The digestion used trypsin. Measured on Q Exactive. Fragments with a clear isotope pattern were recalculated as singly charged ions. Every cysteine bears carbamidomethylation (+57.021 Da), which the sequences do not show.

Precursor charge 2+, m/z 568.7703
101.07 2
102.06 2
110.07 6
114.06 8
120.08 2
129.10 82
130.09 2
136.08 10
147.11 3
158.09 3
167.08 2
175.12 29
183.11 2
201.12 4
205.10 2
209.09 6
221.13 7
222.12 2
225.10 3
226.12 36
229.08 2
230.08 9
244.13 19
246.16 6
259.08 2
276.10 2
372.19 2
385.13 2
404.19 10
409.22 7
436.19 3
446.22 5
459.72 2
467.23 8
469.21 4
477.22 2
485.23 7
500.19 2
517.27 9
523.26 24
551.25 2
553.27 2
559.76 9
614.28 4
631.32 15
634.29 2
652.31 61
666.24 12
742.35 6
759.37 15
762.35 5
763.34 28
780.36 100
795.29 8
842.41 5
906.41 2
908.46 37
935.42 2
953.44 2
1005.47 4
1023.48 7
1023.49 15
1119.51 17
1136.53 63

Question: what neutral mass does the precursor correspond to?
M = (m/z − 1.00728) × 2 = 1135.526 Da.

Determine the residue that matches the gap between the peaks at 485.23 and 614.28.
The gap equals 129.05 and corresponds to glutamate (E), which has a residue mass of 129.04.

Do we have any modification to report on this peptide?
Yes; acetylation on the N-terminus.

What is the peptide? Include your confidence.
{"[Acetyl]-ADKQENYAR": "high"}

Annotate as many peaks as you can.
175.12 y1
246.16 y2
409.22 y3
523.26 y4
652.31 y5
780.36 y6
908.46 y7
1023.49 y8
114.06 b1
229.08 b2
485.23 b4
614.28 b5
158.09 y1-NH3
634.29 y5-H2O
762.35 y6-H2O
763.34 y6-NH3
446.22 y7-NH3(2+)
1005.47 y8-H2O
467.23 b4-H2O
559.76 precursor-H2O(2+)
1136.53 precursor
244.13 int(DK)
372.19 int(DKQ)
101.07 imm(Q)
102.06 imm(E)
136.08 imm(Y)

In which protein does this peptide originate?
40S ribosomal protein S11, putative (TB927.1.3180, Q4GYQ5), residues 2 to 10.